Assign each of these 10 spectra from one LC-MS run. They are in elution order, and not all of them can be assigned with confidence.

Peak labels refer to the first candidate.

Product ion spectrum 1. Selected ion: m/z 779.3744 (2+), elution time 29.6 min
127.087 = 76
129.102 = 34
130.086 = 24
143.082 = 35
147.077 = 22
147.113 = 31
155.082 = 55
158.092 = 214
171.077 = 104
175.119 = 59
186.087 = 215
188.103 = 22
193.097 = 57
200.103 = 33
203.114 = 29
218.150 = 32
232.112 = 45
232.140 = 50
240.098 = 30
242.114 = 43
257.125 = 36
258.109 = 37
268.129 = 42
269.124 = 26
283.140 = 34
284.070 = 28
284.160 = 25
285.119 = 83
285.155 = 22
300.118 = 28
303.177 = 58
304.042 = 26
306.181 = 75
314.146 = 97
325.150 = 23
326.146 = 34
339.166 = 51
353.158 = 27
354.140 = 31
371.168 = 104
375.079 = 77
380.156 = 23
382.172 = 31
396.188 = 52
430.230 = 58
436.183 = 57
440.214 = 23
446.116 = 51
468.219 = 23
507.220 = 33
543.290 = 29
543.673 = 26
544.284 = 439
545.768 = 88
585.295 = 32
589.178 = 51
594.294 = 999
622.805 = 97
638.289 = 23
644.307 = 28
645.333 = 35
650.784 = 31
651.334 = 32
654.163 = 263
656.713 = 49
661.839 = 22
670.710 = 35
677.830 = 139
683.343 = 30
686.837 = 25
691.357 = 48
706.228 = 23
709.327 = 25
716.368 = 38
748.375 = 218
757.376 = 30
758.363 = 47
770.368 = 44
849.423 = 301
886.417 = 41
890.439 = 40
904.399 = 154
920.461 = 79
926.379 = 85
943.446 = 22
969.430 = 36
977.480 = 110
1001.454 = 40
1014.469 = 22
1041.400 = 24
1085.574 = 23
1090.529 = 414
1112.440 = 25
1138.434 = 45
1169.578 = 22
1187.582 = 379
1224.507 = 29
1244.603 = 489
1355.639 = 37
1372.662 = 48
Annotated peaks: nothing assigned
Possible identities: not identified

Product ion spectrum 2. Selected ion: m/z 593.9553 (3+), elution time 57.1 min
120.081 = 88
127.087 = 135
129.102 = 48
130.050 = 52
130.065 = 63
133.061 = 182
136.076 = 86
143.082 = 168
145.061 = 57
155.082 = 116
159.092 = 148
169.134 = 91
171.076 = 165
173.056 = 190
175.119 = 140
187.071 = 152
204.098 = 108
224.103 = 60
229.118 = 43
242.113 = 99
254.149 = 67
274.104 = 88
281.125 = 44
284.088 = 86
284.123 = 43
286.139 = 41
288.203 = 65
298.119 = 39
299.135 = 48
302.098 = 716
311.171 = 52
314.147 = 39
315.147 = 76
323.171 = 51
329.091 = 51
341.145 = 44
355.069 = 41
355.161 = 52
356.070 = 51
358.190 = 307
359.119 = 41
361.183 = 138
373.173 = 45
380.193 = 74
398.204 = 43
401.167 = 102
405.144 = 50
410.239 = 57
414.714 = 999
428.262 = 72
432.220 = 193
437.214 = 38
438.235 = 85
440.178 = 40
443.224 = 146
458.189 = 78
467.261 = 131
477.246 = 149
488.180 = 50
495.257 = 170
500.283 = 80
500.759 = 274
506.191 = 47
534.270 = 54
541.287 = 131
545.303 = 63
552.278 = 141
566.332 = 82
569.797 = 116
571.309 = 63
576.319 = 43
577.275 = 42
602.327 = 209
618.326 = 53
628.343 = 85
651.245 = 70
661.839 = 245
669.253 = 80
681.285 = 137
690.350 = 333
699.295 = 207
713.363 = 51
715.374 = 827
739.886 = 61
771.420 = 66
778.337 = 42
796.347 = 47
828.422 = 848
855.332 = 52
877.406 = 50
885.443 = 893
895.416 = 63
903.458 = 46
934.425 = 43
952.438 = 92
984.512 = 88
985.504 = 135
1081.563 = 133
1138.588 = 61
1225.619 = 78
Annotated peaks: 175.119 [y1], 361.183 [y3], 432.220 [y4], 545.303 [y5], 602.327 [y6], 715.374 [y7], 358.190 [y7++], 828.422 [y8], 414.714 [y8++], 885.443 [y9], 443.224 [y9++], 984.512 [y10], 1081.563 [y11], 541.287 [y11++], 1138.588 [y12], 569.797 [y12++], 1225.619 [y13], 661.839 [y14++], 690.350 [y15++], 739.886 [y16++], 173.056 [b2], 302.098 [b3], 401.167 [b4], 458.189 [b5], 699.295 [b8], 796.347 [b9], 895.416 [b10], 952.438 [b11], 284.088 [b3-H2O], 440.178 [b5-H2O], 681.285 [b8-H2O], 778.337 [b9-H2O], 877.406 [b10-H2O], 934.425 [b11-H2O], 145.061 [a2], 274.104 [a3], 373.173 [a4], 127.087 [internal GP-CO], 143.082 [internal GP[Oxidation]-CO], 155.082 [internal GP], 171.076 [internal GP[Oxidation]], 187.071 [internal GE], 224.103 [internal GPS-H2O], 229.118 [internal EV], 242.113 [internal GPS], 254.149 [internal VGP], 284.123 [internal GP[Oxidation]P[Oxidation]], 286.139 [internal GEV], 299.135 [internal GPSG], 311.171 [internal GPVG], 341.145 [internal GP[Oxidation]P[Oxidation]G], 438.235 [internal PSGPV], 495.257 [internal PSGPVG]
Possible identities:
1. DGEVGPSGPVGP[Oxidation]P[Oxidation]GLAGER	75%

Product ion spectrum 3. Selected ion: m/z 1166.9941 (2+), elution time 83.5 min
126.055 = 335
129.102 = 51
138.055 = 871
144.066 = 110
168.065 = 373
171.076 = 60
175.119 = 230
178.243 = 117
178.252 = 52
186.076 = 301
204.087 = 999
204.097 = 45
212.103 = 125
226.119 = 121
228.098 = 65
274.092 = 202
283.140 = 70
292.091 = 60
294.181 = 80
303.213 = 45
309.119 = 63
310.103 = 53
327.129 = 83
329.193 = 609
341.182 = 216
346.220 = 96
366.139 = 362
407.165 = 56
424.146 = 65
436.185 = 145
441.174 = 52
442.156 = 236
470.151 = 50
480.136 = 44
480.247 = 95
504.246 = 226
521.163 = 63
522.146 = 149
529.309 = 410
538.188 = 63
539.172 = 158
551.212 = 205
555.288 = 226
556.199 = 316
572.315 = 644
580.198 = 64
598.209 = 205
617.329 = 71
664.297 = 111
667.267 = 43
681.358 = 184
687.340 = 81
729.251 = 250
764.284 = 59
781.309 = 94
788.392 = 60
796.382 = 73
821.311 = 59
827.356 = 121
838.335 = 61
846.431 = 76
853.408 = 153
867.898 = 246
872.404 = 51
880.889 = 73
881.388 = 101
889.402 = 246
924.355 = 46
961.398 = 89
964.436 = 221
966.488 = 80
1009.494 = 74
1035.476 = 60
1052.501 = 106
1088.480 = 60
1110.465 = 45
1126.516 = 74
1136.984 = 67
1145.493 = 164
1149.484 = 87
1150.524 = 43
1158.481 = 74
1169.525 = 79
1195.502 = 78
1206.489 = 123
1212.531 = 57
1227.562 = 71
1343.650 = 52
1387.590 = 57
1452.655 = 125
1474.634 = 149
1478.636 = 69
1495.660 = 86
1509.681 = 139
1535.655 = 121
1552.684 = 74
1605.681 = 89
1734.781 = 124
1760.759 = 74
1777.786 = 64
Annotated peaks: 175.119 [y1], 346.220 [y2], 572.315 [y4], 687.340 [y5], 788.392 [y6], 1052.501 [y8], 1212.531 [y9], 1495.660 [y11], 1552.684 [y12], 1777.786 [y14], 889.402 [y14++], 212.103 [b2], 327.129 [b3], 441.174 [b4], 556.199 [b5], 781.309 [b7], 838.335 [b8], 329.193 [y2-NH3], 555.288 [y4-NH3], 872.404 [y7-NH3], 1035.476 [y8-NH3], 1195.502 [y9-NH3], 1478.636 [y11-NH3], 1535.655 [y12-NH3], 1760.759 [y14-NH3], 880.889 [y14-NH3++], 309.119 [b3-H2O], 310.103 [b3-NH3], 424.146 [b4-NH3], 538.188 [b5-H2O], 539.172 [b5-NH3], 764.284 [b7-NH3], 821.311 [b8-NH3], 1158.481 [p-NH3++], 283.140 [internal PQG], 442.156 [internal PDND], 667.267 [internal PDNDPQ], 881.388 [y14-NH3++ isotope]
Possible identities:
1. NPDNDPQGPWC[Carbamidomethyl]YTTDPEK[Carbamyl]R	80%

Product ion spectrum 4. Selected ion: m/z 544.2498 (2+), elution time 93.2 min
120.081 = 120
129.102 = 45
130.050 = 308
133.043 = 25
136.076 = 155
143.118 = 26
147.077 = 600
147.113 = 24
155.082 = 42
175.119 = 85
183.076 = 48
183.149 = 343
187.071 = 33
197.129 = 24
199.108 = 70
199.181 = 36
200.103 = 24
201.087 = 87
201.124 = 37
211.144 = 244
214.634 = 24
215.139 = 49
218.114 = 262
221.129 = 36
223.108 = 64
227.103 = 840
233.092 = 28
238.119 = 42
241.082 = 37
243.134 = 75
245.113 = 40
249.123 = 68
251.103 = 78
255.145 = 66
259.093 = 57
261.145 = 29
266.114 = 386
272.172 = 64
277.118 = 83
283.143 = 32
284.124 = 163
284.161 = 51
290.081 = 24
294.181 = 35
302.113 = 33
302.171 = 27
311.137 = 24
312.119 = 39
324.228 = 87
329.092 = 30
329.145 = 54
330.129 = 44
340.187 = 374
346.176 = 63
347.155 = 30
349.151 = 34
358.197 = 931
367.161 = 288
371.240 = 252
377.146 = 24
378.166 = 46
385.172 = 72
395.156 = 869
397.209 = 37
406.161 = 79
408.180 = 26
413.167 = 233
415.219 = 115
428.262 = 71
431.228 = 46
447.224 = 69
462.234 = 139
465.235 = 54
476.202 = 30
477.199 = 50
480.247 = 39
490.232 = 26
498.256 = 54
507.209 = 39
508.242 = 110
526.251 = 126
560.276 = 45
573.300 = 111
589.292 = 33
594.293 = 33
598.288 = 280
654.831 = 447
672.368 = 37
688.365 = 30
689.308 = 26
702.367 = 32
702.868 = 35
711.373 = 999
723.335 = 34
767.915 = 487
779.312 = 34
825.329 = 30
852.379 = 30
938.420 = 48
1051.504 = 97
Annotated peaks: 147.077 [y1], 218.114 [y2], 347.155 [y3], 476.202 [y4], 251.103 [b2], 465.235 [b4], 130.050 [y1-NH3], 200.103 [y2-H2O], 201.087 [y2-NH3], 329.145 [y3-H2O], 330.129 [y3-NH3], 233.092 [b2-H2O], 346.176 [b3-H2O], 447.224 [b4-H2O], 594.293 [b5-H2O], 723.335 [b6-H2O], 852.379 [b7-H2O], 223.108 [a2], 120.081 [imm F], 136.076 [imm Y]
Possible identities:
1. YSLTFEEAQ	99%
Stretches of unproven order: Y1-S2, L3-T4

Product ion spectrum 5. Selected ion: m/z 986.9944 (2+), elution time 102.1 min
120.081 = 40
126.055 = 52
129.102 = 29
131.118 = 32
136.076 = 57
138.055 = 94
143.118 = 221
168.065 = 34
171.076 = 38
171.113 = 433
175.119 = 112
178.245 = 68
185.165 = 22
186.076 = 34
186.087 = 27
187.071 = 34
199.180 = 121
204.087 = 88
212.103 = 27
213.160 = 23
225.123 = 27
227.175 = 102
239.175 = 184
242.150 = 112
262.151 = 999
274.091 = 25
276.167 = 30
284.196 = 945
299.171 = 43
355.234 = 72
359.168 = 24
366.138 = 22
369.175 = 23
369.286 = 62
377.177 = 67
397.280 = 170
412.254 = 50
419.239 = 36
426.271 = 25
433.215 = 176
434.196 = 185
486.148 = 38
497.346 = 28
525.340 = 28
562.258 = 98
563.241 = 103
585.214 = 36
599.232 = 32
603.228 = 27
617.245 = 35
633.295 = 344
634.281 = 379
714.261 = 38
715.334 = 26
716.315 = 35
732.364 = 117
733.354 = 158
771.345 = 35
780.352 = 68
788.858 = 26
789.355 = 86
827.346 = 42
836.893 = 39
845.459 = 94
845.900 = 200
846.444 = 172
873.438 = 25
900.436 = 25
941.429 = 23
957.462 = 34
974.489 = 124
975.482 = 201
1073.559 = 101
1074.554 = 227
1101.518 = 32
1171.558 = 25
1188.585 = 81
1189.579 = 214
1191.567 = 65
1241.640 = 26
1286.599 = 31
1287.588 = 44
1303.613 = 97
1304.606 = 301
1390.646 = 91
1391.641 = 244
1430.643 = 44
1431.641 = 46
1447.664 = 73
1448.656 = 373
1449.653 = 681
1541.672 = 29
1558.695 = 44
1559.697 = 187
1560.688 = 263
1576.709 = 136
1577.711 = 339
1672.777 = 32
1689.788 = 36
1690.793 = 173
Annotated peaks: 175.119 [y1], 262.151 [y2], 377.177 [y3], 434.196 [y4], 563.241 [y5], 634.281 [y6], 733.354 [y7], 846.444 [y8], 975.482 [y9], 1074.554 [y10], 1189.579 [y11], 1304.606 [y12], 1391.641 [y13], 1448.656 [y14], 1576.709 [y15], 788.858 [y15++], 1689.788 [y16], 171.113 [b2], 284.196 [b3], 397.280 [b4], 525.340 [b5], 359.168 [y3-H2O], 617.245 [y6-NH3], 715.334 [y7-H2O], 716.315 [y7-NH3], 957.462 [y9-H2O], 1171.558 [y11-H2O], 1286.599 [y12-H2O], 1287.588 [y12-NH3], 1430.643 [y14-H2O], 1431.641 [y14-NH3], 1558.695 [y15-H2O], 1559.697 [y15-NH3], 780.352 [y15-NH3++], 1672.777 [y16-NH3], 836.893 [y16-NH3++], 143.118 [a2], 369.286 [a4], 497.346 [a5], 185.165 [internal VI-CO], 186.087 [internal QG], 187.071 [internal EG], 199.180 [internal IL-CO], 213.160 [internal VI], 227.175 [internal IL], 242.150 [internal LQ], 299.171 [internal LQG], 355.234 [internal ILQ], 412.254 [internal ILQG], 1560.688 [y15-NH3 isotope]
Possible identities:
1. AVILQGSN[Deamidated]DVELVAEGN[Deamidated]SR	99%
Stretches of unproven order: A1-V2

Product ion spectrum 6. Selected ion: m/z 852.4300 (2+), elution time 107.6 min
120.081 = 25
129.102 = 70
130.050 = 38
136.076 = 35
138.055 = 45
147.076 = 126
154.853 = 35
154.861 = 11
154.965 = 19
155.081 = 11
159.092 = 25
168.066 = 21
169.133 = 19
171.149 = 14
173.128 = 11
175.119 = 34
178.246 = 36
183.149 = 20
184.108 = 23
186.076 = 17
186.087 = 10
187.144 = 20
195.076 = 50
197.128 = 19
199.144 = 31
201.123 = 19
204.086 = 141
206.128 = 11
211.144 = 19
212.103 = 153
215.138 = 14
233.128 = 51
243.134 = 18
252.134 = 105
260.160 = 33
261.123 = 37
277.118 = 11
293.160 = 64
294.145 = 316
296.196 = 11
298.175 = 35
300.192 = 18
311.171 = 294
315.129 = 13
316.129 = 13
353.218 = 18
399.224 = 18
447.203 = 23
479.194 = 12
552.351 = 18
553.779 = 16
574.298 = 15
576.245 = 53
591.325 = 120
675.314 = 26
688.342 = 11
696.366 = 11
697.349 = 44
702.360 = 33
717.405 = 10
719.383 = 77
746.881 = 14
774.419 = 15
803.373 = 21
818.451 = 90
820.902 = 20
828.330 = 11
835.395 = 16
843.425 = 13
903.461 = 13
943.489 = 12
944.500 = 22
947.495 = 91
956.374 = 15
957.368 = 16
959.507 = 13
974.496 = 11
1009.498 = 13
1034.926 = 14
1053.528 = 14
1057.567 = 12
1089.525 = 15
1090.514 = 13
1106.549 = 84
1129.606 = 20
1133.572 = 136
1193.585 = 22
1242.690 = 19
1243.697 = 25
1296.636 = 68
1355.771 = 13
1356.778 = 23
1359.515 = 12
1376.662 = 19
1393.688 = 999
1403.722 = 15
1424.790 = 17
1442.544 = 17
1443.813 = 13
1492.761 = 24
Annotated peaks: 175.119 [y1], 591.325 [y5], 719.383 [y6], 818.451 [y7], 947.495 [y8], 1133.572 [y9], 1296.636 [y10], 1393.688 [y11], 697.349 [y11++], 1492.761 [y12], 746.881 [y12++], 212.103 [b2], 311.171 [b3], 574.298 [y5-NH3], 702.360 [y6-NH3], 1376.662 [y11-NH3], 688.342 [y11-H2O++], 195.076 [b2-NH3], 293.160 [b3-H2O], 294.145 [b3-NH3], 184.108 [a2], 843.425 [p-H2O++], 169.133 [internal PV-CO], 197.128 [internal PV], 233.128 [internal PY-CO], 261.123 [internal PY], 316.129 [internal WE], 447.203 [internal PYW], 479.194 [internal YWE], 576.245 [internal PYWE], 675.314 [internal PYWEV], 803.373 [internal PYWEVQ], 120.081 [imm F], 136.076 [imm Y], 159.092 [imm W]
Possible identities:
1. NPVPYWEVQPATFR	99%
Stretches of unproven order: N1-P2, P10-F13

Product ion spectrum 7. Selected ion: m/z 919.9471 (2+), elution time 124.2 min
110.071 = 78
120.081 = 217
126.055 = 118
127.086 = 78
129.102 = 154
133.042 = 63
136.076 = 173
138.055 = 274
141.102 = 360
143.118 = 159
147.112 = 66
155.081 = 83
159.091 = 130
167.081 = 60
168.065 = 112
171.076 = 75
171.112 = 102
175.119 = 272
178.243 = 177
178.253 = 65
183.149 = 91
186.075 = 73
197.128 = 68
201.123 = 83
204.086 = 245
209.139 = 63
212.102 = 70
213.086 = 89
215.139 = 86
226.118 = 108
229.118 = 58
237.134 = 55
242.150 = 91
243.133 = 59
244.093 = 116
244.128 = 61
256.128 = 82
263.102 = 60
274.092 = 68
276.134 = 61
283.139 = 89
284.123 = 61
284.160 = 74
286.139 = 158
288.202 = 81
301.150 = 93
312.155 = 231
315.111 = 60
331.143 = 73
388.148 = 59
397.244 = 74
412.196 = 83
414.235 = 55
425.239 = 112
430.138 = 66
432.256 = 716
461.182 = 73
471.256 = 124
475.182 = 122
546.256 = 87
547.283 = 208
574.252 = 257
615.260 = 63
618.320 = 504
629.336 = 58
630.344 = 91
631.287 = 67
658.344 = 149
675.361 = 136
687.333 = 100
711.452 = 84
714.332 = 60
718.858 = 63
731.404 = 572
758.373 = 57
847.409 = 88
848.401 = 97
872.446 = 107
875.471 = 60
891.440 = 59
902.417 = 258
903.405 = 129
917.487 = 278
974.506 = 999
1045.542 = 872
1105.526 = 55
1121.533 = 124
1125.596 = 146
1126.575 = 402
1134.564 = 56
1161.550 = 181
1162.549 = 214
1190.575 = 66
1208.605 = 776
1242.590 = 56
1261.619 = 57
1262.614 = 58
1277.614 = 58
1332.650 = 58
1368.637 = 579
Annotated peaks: 175.119 [y1], 288.202 [y2], 432.256 [y4], 547.283 [y5], 618.320 [y6], 731.404 [y7], 917.487 [y8], 974.506 [y9], 1045.542 [y10], 1208.605 [y11], 1368.637 [y12], 891.440 [y15++], 171.112 [b2], 286.139 [b3], 471.256 [b4], 631.287 [b5], 143.118 [a2], 201.123 [internal SL], 229.118 [internal LD], 244.093 [internal ADG], 301.150 [internal DK[Carbamidomethyl]], 414.235 [internal LDK[Carbamidomethyl]], 461.182 [internal DK[Carbamidomethyl]C[Carbamidomethyl]], 133.042 [imm C(cam)], 136.076 [imm Y], 159.091 [imm W]
Possible identities:
1. GLDK[Carbamidomethyl]C[Carbamidomethyl]YAGWLADGSLR	70%

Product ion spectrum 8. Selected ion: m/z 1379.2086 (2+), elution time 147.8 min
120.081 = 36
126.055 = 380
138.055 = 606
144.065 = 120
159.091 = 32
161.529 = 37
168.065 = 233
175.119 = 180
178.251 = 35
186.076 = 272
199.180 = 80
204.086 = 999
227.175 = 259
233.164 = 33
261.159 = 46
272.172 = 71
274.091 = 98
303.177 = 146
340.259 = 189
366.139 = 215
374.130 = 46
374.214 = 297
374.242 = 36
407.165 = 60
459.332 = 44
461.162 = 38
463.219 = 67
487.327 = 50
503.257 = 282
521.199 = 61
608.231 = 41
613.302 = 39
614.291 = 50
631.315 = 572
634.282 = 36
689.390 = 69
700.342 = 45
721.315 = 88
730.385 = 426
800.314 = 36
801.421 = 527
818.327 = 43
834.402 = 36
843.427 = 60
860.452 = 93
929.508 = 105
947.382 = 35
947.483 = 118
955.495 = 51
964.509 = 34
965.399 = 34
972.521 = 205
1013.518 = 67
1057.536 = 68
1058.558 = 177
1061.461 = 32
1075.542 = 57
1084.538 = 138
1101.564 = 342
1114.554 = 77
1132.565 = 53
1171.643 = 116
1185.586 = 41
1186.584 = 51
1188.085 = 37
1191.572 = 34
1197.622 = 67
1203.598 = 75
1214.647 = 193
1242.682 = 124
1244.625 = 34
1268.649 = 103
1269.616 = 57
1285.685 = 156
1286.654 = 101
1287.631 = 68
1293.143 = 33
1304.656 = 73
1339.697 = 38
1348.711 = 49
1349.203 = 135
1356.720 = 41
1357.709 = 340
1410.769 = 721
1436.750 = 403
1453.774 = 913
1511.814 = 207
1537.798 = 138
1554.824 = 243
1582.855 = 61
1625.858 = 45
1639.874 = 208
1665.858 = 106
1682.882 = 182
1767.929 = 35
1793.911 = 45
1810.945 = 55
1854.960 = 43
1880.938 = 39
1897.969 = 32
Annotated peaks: 175.119 [y1], 303.177 [y2], 374.214 [y3], 503.257 [y4], 631.315 [y5], 730.385 [y6], 801.421 [y7], 972.521 [y8], 1101.564 [y9], 1214.647 [y10], 1285.685 [y11], 1356.720 [y12], 1453.774 [y13], 1554.824 [y14], 1625.858 [y15], 1682.882 [y16], 1810.945 [y17], 1897.969 [y18], 227.175 [b2], 340.259 [b3], 487.327 [b4], 689.390 [b6], 860.452 [b8], 947.483 [b9], 1075.542 [b10], 1132.565 [b11], 1203.598 [b12], 1304.656 [b13], 613.302 [y5-H2O], 614.291 [y5-NH3], 955.495 [y8-NH3], 1084.538 [y9-NH3], 1197.622 [y10-NH3], 1268.649 [y11-NH3], 1339.697 [y12-NH3], 1436.750 [y13-NH3], 1537.798 [y14-NH3], 1665.858 [y16-NH3], 1793.911 [y17-NH3], 1880.938 [y18-NH3], 843.427 [b8-NH3], 1057.536 [b10-H2O], 1114.554 [b11-H2O], 1185.586 [b12-H2O], 1186.584 [b12-NH3], 1287.631 [b13-NH3], 199.180 [a2], 459.332 [a4], 233.164 [internal LF-CO], 261.159 [internal LF], 374.130 [internal SDGN], 374.242 [internal LLF], 463.219 [internal LFSD], 120.081 [imm F]
Possible identities:
1. LLLFSDGNSQGATPAAIEK[Carbamyl]AVQEAQR	90%
Stretches of unproven order: S5-D6, G7-N8

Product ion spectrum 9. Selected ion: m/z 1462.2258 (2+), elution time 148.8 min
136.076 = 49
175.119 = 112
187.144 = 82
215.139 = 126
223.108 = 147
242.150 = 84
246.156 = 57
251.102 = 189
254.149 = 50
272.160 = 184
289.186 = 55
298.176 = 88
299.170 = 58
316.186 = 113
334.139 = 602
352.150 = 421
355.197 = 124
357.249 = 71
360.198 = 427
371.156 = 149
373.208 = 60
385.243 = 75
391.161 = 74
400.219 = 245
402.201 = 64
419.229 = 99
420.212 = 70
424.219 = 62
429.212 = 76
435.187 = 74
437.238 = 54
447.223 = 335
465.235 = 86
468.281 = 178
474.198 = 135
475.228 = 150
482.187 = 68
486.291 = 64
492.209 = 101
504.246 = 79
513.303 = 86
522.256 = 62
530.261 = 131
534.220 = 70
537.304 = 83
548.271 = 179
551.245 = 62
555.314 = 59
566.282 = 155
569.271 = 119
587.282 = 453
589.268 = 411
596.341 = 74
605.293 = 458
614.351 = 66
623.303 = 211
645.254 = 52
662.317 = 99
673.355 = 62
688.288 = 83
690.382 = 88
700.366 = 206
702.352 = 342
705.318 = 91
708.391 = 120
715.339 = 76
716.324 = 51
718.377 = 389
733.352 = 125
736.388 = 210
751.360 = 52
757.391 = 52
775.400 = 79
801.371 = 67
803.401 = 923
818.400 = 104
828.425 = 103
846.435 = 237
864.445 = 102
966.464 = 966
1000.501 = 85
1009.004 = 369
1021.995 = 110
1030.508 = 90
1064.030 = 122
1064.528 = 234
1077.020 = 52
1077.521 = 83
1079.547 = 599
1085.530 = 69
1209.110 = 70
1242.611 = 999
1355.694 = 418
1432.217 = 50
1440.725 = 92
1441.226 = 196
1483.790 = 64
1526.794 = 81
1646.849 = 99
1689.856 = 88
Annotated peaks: 175.119 [y1], 246.156 [y2], 360.198 [y3], 475.228 [y4], 589.268 [y5], 702.352 [y6], 803.401 [y7], 966.464 [y8], 1079.547 [y9], 1242.611 [y10], 1355.694 [y11], 1526.794 [y12], 1689.856 [y13], 1030.508 [y17++], 251.102 [b2], 352.150 [b3], 465.235 [b4], 566.282 [b5], 623.303 [b6], 736.388 [b7], 864.445 [b8], 1021.995 [y17-NH3++], 1085.530 [y18-H2O++], 334.139 [b3-H2O], 447.223 [b4-H2O], 548.271 [b5-H2O], 605.293 [b6-H2O], 718.377 [b7-H2O], 846.435 [b8-H2O], 1000.501 [b10-H2O], 223.108 [a2], 437.238 [a4], 708.391 [a7], 187.144 [internal TI-CO], 215.139 [internal TI], 242.150 [internal LQ], 254.149 [internal ITG-H2O], 272.160 [internal ITG], 298.176 [internal TIT-H2O], 299.170 [internal GLQ], 316.186 [internal TIT], 371.156 [internal PGTD], 373.208 [internal TITG], 385.243 [internal ITGL], 400.219 [internal TGLQ], 534.220 [internal PGTDY], 551.245 [internal TDYK[Carbamyl]], 705.318 [internal PGTDYK[Carbamyl]], 136.076 [imm Y]
Possible identities:
1. SYTITGLQPGTDYK[Carbamyl]IYLYTLNDNAR	90%
Stretches of unproven order: S1-Y2, P9-D12

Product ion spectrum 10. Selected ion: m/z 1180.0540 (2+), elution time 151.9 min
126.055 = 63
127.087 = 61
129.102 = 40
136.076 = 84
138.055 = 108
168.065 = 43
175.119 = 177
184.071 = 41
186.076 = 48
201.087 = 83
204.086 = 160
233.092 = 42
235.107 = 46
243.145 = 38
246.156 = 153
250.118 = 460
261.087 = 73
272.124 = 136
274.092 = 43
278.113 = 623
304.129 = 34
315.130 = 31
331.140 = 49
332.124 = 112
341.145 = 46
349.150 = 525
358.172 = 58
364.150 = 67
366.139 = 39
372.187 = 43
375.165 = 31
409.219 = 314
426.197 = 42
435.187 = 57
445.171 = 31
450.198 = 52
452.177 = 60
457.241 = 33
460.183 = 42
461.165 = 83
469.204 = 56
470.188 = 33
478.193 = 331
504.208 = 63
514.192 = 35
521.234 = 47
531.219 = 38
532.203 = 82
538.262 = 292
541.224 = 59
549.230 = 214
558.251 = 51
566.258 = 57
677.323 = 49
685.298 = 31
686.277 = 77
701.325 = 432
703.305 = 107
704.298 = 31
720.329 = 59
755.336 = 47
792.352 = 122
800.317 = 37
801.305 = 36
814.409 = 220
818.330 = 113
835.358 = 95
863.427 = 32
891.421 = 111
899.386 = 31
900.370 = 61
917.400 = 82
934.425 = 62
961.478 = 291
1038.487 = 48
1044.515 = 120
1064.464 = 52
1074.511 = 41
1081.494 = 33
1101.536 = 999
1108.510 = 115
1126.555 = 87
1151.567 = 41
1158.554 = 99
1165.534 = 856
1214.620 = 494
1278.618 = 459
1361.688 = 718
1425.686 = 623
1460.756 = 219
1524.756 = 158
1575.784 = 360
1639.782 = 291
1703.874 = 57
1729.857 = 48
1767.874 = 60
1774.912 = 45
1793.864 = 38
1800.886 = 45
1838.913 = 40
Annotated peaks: 175.119 [y1], 246.156 [y2], 409.219 [y3], 538.262 [y4], 701.325 [y5], 814.409 [y6], 961.478 [y7], 1108.510 [y8], 1165.534 [y9], 1278.618 [y10], 1425.686 [y11], 1524.756 [y12], 1639.782 [y13], 278.113 [b2], 349.150 [b3], 478.193 [b4], 549.230 [b5], 720.329 [b6], 835.358 [b7], 934.425 [b8], 1081.494 [b9], 521.234 [y4-NH3], 1044.515 [y8-CH4SO], 1101.536 [y9-CH4SO], 1214.620 [y10-CH4SO], 1361.688 [y11-CH4SO], 1460.756 [y12-CH4SO], 1575.784 [y13-CH4SO], 1793.864 [y14-NH3], 261.087 [b2-NH3], 331.140 [b3-H2O], 332.124 [b3-NH3], 460.183 [b4-H2O], 461.165 [b4-NH3], 531.219 [b5-H2O], 532.203 [b5-NH3], 703.305 [b6-NH3], 818.330 [b7-NH3], 917.400 [b8-NH3], 1064.464 [b9-NH3], 250.118 [a2], 450.198 [a4], 201.087 [internal AE], 235.107 [internal YA], 243.145 [internal AK[Carbamyl]], 272.124 [internal AEA], 358.172 [internal AK[Carbamyl]D], 364.150 [internal YAE], 372.187 [internal EAK[Carbamyl]], 435.187 [internal YAEA], 457.241 [internal AK[Carbamyl]DV], 136.076 [imm Y]
Possible identities:
1. NYAEAK[Carbamyl]DVFLGM[Oxidation]FLYEYAR	90%
Stretches of unproven order: N1-Y2

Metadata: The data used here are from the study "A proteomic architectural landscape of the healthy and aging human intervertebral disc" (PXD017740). Biological source: Homo sapiens. Spatial proteomics of human lumbar intervertebral discs from a young and an aged cadaver, sampling 11 locations (outer and inner annulus fibrosus, nucleus pulposus and transition zone) across three disc levels to build a reference proteome and describe age-related changes. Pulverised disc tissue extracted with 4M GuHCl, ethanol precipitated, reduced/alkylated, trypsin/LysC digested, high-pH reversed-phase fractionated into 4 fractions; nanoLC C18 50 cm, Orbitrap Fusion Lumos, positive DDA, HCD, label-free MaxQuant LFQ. Sample conditions: material: intervertebral disc; extract: 4M guanidine hydrochloride extract, tryptic peptides; fraction: high pH reversed-phase fraction 2. Enzymatic digestion was performed using trypsin. Instrument: Orbitrap Fusion Lumos; fragmentation: HCD.